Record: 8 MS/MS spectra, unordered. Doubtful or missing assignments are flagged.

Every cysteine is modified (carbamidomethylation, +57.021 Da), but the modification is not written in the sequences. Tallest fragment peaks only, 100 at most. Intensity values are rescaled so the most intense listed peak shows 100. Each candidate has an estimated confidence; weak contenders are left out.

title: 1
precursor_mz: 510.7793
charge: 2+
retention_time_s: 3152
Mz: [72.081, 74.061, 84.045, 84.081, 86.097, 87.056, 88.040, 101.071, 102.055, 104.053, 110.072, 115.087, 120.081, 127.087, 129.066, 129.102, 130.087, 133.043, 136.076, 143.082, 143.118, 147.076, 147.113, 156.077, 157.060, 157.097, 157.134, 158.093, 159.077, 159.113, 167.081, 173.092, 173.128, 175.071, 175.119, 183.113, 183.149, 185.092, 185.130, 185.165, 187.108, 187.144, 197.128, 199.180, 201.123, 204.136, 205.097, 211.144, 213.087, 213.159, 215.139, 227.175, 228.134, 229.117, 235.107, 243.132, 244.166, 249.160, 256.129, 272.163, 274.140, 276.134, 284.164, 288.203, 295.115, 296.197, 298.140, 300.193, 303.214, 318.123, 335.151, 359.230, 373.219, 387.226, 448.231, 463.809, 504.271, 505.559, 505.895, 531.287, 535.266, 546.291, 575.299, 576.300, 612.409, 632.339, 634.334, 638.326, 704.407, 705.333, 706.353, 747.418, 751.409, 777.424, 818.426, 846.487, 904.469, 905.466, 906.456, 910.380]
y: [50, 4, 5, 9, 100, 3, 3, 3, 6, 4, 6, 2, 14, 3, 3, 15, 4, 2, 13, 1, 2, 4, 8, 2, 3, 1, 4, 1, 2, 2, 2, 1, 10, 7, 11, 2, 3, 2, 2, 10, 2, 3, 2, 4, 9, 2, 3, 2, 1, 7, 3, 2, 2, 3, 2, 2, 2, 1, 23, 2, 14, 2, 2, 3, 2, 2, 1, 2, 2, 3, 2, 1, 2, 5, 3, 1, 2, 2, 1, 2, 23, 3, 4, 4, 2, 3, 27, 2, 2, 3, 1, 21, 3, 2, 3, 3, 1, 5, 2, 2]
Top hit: SSVLVSLCR
Confidence in the match: secure, 99%
Fragment ions: 72.081 is immonium V | 86.097 is immonium L/I | 133.043 is immonium C(cam) | 147.076 is a2 | 157.060 is b2-H2O | 158.093 is y1-NH3 | 159.113 is int SV-CO | 173.128 is int SL-CO | 175.071 is b2 | 175.119 is y1 | 183.113 is int SL-H2O | 185.165 is int VL-CO | 187.108 is int SV | 201.123 is int SL | 213.159 is int VL | 256.129 is b3-H2O | 274.140 is b3 | 300.193 is int SVL | 318.123 is y2-NH3 | 335.151 is y2 | 359.230 is a4 | 387.226 is b4 | 448.231 is y3 | 535.266 is y4 | 634.334 is y5 | 747.418 is y6 | 846.487 is y7

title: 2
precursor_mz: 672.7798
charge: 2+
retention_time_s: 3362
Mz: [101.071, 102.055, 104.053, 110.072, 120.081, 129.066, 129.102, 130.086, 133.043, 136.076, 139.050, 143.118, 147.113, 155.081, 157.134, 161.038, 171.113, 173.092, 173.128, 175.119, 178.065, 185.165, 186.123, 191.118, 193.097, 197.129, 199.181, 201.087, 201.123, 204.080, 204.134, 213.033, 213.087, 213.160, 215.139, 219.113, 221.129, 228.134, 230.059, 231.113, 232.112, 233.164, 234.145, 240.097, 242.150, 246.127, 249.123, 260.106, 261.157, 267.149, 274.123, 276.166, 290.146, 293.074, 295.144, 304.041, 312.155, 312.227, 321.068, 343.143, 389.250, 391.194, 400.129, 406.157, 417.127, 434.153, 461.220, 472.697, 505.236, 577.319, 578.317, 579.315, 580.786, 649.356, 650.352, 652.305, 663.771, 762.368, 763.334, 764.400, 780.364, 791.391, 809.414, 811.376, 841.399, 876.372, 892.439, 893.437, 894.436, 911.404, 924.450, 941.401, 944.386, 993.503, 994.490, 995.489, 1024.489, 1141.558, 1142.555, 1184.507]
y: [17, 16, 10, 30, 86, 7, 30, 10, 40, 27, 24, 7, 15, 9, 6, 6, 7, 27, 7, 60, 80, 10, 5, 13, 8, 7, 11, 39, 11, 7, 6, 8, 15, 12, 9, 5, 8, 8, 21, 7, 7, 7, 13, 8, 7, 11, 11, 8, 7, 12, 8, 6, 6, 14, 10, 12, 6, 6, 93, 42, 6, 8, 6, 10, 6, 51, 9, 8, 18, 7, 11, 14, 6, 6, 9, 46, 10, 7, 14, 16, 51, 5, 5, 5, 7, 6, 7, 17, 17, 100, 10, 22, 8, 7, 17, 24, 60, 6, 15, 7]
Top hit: CCIMQFNTDR
Confidence in the match: secure, 99%
Fragment ions: 101.071 is immonium Q | 104.053 is immonium M | 120.081 is immonium F | 133.043 is a1 | 175.119 is y1 | 232.112 is int MQ-CO | 246.127 is int CI-CO | 260.106 is int MQ | 274.123 is int CI | 290.146 is y2 | 293.074 is a2 | 321.068 is b2 | 391.194 is y3 | 406.157 is a3 | 434.153 is b3 | 505.236 is y4 | 652.305 is y5 | 663.771 is p-H2O^2 | 763.334 is y6-NH3 | 780.364 is y6 | 911.404 is y7 | 1024.489 is y8

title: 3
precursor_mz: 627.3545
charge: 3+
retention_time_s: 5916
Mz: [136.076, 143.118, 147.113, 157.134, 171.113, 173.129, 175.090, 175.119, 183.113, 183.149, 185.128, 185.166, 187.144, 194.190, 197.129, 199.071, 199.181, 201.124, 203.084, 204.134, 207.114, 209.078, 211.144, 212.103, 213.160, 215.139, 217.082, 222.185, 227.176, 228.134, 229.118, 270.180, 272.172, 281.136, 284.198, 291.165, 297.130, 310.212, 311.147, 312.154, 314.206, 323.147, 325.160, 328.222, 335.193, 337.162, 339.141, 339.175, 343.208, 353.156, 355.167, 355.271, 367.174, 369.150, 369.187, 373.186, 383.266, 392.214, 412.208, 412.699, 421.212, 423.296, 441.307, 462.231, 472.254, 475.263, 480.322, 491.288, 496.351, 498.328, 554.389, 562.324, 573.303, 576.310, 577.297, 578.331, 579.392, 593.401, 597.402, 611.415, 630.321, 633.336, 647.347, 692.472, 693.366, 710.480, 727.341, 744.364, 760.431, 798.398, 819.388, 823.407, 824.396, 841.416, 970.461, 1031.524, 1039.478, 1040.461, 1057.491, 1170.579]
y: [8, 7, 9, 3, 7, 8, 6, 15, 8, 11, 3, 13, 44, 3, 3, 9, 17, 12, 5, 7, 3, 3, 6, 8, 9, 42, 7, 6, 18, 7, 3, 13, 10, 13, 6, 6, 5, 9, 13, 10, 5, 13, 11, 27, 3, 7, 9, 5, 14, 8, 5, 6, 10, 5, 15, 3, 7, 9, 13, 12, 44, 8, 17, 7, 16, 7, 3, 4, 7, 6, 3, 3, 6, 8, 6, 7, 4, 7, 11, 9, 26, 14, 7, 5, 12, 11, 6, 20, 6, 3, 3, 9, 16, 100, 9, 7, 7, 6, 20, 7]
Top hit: TLLLLGVLSEPNGTEAPR
Confidence in the match: secure, 99%
Fragment ions: 143.118 is int LG-CO | 171.113 is int LG | 173.129 is int LS-CO | 175.119 is y1 | 183.113 is int LS-H2O | 185.166 is int VL-CO | 187.144 is a2 | 197.129 is b2-H2O | 199.071 is int SE-H2O | 199.181 is int LL-CO | 201.124 is int LS | 212.103 is int PN | 213.160 is int VL | 215.139 is b2 | 217.082 is int SE | 227.176 is int LL | 270.180 is int LGV | 272.172 is y2 | 284.198 is int LLG | 310.212 is b3-H2O | 328.222 is b3 | 343.208 is y3 | 383.266 is int LLGV | 412.208 is y8-H2O^2 | 412.699 is y8-NH3^2 | 421.212 is y8^2 | 423.296 is b4-H2O | 441.307 is b4 | 472.254 is y4 | 554.389 is b5 | 573.303 is y5 | 593.401 is b6-H2O | 611.415 is b6 | 630.321 is y6 | 692.472 is b7-H2O | 710.480 is b7 | 727.341 is y7-NH3 | 744.364 is y7 | 823.407 is y8-H2O | 824.396 is y8-NH3 | 841.416 is y8 | 970.461 is y9 | 1039.478 is y10-H2O | 1040.461 is y10-NH3 | 1057.491 is y10 | 1170.579 is y11

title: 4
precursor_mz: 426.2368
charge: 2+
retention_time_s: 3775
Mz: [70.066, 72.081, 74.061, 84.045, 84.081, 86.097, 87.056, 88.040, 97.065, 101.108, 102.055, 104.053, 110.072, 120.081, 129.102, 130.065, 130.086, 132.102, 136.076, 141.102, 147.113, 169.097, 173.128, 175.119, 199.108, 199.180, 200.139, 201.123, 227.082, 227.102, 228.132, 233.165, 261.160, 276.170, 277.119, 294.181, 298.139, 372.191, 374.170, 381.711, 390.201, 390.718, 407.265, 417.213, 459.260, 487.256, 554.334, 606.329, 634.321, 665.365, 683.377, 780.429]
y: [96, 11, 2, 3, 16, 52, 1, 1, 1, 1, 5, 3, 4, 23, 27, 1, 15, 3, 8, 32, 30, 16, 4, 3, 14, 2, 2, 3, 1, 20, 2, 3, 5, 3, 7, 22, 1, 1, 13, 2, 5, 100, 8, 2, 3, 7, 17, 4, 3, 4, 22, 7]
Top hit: APEFLFK
Confidence in the match: secure, 99%
Fragment ions: 70.066 is immonium P | 84.045 is immonium E-H2O | 84.081 is immonium K-NH3 | 86.097 is immonium L/I | 101.108 is immonium K | 102.055 is immonium E | 120.081 is immonium F | 129.102 is y1-H2O | 130.086 is y1-NH3 | 141.102 is a2 | 147.113 is y1 | 169.097 is b2 | 199.108 is int PE-CO | 227.102 is int PE | 233.165 is int FL-CO | 261.160 is int FL | 276.170 is y2-H2O | 277.119 is int EF | 294.181 is y2 | 298.139 is b3 | 372.191 is int EFL-H2O | 374.170 is int PEF | 381.711 is y6-H2O^2 | 390.201 is int EFL | 390.718 is y6^2 | 407.265 is y3 | 487.256 is int PEFL | 554.334 is y4 | 634.321 is int PEFLF | 665.365 is y5-H2O | 683.377 is y5 | 780.429 is y6

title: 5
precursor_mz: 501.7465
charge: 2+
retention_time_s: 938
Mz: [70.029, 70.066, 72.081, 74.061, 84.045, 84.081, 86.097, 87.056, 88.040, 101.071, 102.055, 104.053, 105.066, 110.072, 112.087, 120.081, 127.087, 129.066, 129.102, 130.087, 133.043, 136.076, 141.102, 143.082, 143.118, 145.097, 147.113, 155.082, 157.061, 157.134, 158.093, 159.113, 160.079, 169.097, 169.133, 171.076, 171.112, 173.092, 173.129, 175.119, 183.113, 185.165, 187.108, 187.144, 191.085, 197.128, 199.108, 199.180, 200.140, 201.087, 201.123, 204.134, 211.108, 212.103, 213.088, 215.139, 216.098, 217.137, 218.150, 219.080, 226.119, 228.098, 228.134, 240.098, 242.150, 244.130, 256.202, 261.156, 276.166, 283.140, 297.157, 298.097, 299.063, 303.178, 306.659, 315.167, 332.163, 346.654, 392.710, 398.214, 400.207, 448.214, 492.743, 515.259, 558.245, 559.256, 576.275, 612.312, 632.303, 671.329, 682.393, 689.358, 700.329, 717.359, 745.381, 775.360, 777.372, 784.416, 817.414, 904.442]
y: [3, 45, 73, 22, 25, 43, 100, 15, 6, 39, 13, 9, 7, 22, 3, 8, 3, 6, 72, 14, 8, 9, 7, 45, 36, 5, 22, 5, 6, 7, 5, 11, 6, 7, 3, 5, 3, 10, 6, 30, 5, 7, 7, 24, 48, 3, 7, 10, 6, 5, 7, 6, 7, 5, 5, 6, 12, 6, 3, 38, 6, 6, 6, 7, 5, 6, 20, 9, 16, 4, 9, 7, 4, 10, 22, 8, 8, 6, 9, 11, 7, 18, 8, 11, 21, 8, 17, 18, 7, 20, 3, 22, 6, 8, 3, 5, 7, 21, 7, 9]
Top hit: SMLICHNK
Confidence in the match: secure, 99%
Fragment ions: 84.081 is immonium K-NH3 | 86.097 is immonium L/I | 87.056 is immonium N | 104.053 is immonium M | 110.072 is immonium H | 129.102 is y1-H2O | 130.087 is y1-NH3 | 133.043 is immonium C(cam) | 147.113 is y1 | 191.085 is a2 | 219.080 is b2 | 244.130 is y2-NH3 | 261.156 is y2 | 332.163 is b3 | 392.710 is y6^2 | 398.214 is y3 | 492.743 is p-H2O^2 | 558.245 is y4 | 671.329 is y5 | 784.416 is y6

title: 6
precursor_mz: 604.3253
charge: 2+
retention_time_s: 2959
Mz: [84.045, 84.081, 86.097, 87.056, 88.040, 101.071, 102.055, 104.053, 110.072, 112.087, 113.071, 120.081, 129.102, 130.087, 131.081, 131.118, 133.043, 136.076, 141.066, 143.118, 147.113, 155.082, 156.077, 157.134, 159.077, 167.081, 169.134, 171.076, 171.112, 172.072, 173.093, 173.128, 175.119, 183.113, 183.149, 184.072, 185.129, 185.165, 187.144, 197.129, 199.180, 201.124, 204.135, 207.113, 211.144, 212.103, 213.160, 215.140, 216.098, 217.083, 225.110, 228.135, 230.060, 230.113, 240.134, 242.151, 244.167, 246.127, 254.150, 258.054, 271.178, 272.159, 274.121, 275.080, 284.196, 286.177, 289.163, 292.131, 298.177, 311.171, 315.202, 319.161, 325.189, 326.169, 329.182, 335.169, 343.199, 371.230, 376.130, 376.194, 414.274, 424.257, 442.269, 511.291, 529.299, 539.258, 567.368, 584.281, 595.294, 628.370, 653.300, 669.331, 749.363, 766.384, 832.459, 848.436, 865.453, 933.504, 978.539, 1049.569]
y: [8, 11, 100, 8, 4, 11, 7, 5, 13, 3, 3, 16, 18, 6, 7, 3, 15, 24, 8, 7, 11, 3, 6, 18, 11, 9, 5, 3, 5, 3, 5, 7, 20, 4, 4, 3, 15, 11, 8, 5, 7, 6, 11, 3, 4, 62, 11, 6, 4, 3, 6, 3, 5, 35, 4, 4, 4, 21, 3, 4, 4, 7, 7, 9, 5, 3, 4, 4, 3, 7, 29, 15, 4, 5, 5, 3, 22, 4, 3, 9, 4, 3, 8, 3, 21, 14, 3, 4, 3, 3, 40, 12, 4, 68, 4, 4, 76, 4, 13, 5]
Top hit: ASAIVLNYSNR
Confidence in the match: favoured, 65%
Could also be: ASALVLNYSNR (outside chance, 35%)
Fragment ions for the leading candidate: 86.097 is immonium L/I | 87.056 is immonium N | 112.087 is immonium R-NH3 | 131.081 is a2 | 136.076 is immonium Y | 141.066 is b2-H2O | 157.134 is int AI-CO | 159.077 is b2 | 175.119 is y1 | 185.129 is int AI | 185.165 is int IV-CO | 212.103 is b3-H2O | 213.160 is int IV | 228.135 is int LN | 230.113 is b3 | 254.150 is int SAI-H2O | 272.159 is int SAI | 284.196 is int AIV | 289.163 is y2 | 315.202 is a4 | 325.189 is b4-H2O | 343.199 is b4 | 371.230 is int SAIV | 376.194 is y3 | 414.274 is a5 | 424.257 is b5-H2O | 442.269 is b5 | 539.258 is y4 | 653.300 is y5 | 749.363 is y6-NH3 | 766.384 is y6 | 832.459 is b8 | 865.453 is y7 | 978.539 is y8 | 1049.569 is y9

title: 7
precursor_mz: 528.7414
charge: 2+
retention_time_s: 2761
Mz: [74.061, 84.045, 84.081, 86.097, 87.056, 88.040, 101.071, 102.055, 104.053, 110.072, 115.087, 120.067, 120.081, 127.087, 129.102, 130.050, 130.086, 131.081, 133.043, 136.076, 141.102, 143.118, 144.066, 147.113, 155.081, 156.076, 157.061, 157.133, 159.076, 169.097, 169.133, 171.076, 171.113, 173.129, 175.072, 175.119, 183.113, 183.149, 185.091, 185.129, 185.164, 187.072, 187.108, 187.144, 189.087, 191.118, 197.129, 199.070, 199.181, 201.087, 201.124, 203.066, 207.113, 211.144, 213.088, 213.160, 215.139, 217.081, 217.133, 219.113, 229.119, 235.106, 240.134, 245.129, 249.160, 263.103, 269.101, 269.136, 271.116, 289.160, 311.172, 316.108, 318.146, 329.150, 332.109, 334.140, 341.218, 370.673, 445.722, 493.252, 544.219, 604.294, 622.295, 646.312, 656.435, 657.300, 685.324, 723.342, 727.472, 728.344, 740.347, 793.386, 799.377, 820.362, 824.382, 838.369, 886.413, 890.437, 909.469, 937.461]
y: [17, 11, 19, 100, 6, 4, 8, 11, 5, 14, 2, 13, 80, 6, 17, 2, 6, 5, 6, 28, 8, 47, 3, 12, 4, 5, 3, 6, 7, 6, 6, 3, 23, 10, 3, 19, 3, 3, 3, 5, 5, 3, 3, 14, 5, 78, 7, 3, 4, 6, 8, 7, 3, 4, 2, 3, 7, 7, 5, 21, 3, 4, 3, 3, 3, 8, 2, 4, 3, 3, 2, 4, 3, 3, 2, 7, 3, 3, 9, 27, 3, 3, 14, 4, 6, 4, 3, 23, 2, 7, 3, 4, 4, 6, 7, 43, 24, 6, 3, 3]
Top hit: AFDTEGFNR
Confidence in the match: secure, 99%
Fragment ions: 74.061 is immonium T | 84.045 is immonium E-H2O | 87.056 is immonium N | 88.040 is immonium D | 102.055 is immonium E | 120.081 is immonium F | 175.119 is y1 | 191.118 is a2 | 219.113 is b2 | 289.160 is y2 | 334.140 is b3 | 493.252 is y4 | 622.295 is y5 | 723.342 is y6 | 820.362 is y7-H2O | 838.369 is y7

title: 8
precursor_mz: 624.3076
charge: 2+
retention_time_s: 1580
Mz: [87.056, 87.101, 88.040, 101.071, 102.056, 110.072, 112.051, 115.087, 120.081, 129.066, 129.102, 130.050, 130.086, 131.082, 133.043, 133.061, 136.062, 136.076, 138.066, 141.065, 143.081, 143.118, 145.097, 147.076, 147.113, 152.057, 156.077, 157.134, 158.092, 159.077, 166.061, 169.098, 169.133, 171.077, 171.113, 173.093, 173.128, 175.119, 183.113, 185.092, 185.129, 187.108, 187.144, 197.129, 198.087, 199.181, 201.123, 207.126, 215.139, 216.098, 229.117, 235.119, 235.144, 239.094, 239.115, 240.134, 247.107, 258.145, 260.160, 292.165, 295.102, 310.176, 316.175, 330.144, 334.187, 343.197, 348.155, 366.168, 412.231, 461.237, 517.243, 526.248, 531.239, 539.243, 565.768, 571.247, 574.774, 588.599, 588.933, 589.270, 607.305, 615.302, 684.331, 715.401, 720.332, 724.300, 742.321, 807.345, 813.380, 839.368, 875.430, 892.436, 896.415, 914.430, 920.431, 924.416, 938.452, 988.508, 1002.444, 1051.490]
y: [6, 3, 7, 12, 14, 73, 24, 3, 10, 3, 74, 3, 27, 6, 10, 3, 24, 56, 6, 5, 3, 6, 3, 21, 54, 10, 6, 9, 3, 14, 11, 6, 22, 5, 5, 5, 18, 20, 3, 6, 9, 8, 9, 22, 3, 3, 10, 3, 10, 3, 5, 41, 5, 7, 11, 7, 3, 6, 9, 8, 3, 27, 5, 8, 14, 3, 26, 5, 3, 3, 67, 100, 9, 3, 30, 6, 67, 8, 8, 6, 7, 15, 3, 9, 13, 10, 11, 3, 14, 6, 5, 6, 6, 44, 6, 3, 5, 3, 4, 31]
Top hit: VPHTECTLYK
Confidence in the match: secure, 99%
Fragment ions: 102.056 is immonium E | 110.072 is immonium H | 129.102 is y1-H2O | 130.086 is y1-NH3 | 133.043 is immonium C(cam) | 136.076 is immonium Y | 147.113 is y1 | 169.133 is a2 | 187.144 is int TL-CO | 197.129 is b2 | 207.126 is int PH-CO | 215.139 is int TL | 235.119 is int PH | 239.115 is int HT | 292.165 is y2-H2O | 310.176 is y2 | 316.175 is b3-H2O | 334.187 is b3 | 517.243 is y8-H2O^2 | 526.248 is y8^2 | 565.768 is y9-H2O^2 | 574.774 is y9^2 | 615.302 is p-H2O^2 | 807.345 is b7-H2O | 813.380 is y6 | 896.415 is y7-H2O | 914.430 is y7 | 920.431 is b8-H2O | 1051.490 is y8

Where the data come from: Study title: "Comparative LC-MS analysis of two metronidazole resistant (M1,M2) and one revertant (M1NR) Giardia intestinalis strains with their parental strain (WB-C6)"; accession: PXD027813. This one is from Giardia lamblia ATCC 50803. Experimental condition: material: trophozoite cells; medium: TYI-S-33; strain: WB-C6; genotype: parental, metronidazole sensitive. The digestion used trypsin. Run on Q Exactive Plus, fragmented with HCD.